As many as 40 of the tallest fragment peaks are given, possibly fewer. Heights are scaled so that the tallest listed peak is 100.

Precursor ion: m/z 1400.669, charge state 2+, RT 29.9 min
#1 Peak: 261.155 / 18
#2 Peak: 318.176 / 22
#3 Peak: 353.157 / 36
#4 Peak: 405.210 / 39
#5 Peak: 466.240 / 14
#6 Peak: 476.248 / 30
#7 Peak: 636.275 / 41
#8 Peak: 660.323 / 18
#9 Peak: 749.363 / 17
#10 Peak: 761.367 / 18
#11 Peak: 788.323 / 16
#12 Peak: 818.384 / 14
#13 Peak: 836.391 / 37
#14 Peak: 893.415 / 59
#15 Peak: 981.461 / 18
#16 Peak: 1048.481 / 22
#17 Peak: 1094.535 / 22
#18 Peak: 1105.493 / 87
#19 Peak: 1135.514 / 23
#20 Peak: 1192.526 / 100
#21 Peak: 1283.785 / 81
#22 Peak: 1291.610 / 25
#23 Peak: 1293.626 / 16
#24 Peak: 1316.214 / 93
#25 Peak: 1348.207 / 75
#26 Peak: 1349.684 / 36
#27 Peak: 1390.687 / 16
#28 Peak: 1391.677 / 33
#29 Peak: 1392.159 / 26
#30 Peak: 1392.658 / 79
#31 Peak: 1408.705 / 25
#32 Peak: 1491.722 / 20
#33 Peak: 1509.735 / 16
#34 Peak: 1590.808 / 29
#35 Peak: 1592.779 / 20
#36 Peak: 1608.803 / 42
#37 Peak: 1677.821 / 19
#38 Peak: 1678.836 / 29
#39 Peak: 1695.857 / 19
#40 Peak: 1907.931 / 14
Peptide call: unknown
Neutral mass: 2799.323 Da

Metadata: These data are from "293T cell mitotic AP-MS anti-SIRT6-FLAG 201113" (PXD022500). Sampled organism(s): Homo sapiens. Sample details: strain: HEK293T; material: cells; treatment: paclitaxel (mitotic arrest); time: mitosis; medium: DMEM with 10% fetal bovine serum; extract: anti-FLAG immunoprecipitation, in-gel digest. enzyme=trypsin. The spectra come from Q Exactive HF, and fragmentation was by HCD.